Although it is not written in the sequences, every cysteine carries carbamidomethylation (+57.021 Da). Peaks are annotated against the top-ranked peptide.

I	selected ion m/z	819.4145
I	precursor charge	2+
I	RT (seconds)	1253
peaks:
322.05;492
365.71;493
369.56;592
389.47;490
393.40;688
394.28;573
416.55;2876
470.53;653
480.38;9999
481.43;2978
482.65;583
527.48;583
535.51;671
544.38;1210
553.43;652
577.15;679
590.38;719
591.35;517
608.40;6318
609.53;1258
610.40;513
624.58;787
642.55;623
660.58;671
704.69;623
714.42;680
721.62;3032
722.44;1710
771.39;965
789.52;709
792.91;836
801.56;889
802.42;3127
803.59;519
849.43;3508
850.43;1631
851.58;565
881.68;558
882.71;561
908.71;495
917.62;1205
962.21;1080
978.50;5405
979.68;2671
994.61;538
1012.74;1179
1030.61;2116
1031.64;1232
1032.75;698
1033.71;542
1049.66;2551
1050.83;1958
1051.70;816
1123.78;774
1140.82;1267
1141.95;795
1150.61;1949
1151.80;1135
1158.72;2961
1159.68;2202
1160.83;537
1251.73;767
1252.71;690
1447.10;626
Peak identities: {"y_3": 393.40, "y_7-18^2": 416.55, "y_4": 480.38, "y_4 iso1": 481.43, "y_5-18": 590.38, "y_5": 608.40, "y_5 iso1": 609.53, "b_7-18": 642.55, "b_7": 660.58, "y_6": 721.62, "y_6 iso1": 722.44, "b_8": 789.52, "y_7": 849.43, "y_7 iso1": 850.43, "b_9": 917.62, "y_8": 978.50, "y_8 iso1": 979.68, "b_10-18": 1012.74, "b_10": 1030.61, "y_9": 1049.66, "y_9 iso1": 1050.83, "b_11-18": 1140.82, "b_11-18 iso1": 1141.95, "y_10": 1150.61, "y_10 iso1": 1151.80, "b_11": 1158.72, "b_11 iso1": 1159.68, "y_11": 1251.73, "y_11 iso1": 1252.71}
Rank 1: IVSSTTAEQLQSAM[Oxidation]R - almost certain, 99%
Error: +3.3 ppm | Explained intensity: 71% | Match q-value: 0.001 | Source protein: Penicillin binding protein (SLIV_28340, A0ABM5R9F4) | Taxon: Streptomyces lividans | Precursor neutral mass: 1636.814 Da

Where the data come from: The origin of the sample is Streptomyces lividans TK24. The study follows how the secreted proteome of Streptomyces lividans TK24 changes with growth medium and growth phase. Cultures were grown in minimal medium, minimal medium with casamino acids, nutrient broth or phage medium. Culture supernatants were sampled in mid-log, late-log and stationary phase, with biological replicates. Enzymatic digestion was performed using trypsin. Fragmentation method: CID. Fragments were measured at unit resolution, so match them within 0.5 m/z.